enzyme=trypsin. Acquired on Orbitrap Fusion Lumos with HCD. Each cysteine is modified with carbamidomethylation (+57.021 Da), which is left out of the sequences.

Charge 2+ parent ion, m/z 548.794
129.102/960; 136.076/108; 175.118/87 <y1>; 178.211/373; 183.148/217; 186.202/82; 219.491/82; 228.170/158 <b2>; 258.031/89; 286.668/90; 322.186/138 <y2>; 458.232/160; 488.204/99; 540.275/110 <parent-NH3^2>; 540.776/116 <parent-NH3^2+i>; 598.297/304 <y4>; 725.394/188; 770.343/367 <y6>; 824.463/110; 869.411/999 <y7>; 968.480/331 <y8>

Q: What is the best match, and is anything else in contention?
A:
* KVVGDFEFR (very strong)